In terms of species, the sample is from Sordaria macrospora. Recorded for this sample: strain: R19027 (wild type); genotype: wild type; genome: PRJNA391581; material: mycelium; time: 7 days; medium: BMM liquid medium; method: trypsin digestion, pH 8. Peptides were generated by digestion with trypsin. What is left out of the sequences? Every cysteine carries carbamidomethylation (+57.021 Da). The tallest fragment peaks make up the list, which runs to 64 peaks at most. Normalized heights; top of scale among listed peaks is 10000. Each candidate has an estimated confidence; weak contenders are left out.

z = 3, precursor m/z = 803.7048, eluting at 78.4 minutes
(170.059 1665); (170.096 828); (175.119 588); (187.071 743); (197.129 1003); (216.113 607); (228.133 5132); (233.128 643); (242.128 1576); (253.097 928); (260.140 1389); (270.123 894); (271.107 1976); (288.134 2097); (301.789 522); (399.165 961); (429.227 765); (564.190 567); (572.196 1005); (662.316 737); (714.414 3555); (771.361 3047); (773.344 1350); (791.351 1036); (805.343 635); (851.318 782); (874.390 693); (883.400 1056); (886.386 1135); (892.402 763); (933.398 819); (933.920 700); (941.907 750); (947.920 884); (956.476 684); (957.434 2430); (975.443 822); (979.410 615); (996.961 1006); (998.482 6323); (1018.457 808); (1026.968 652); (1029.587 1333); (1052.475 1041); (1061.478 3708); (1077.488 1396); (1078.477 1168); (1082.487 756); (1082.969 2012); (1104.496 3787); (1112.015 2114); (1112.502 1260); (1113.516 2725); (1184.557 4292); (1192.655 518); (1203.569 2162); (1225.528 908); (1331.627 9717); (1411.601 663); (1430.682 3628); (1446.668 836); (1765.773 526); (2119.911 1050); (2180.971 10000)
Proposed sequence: WTEGDFDKVFADGREELGE[-18.0106]IN
Match confidence: 0.75
Assigned peaks: y12 at 1331.627, y9 at 998.482, y2-H2O at 228.133, y11 at 1184.557, y19^2 at 1061.478, y13 at 1430.682, y10 at 1113.516, y20^2 at 1112.015, b2 at 288.134, a2 at 260.140, b9 at 1078.477, y19-H2O^2 at 1052.475, y18^2 at 996.961, b3-H2O at 399.165, b10 at 1225.528, b2-H2O at 270.123, b16-NH3^2 at 933.398, b18-NH3^2 at 1018.457, b7 at 851.318, b19^2 at 1082.487, b16^2 at 941.907, internal EG at 187.071, b12 at 1411.601, b18^2 at 1026.968, b8 at 979.410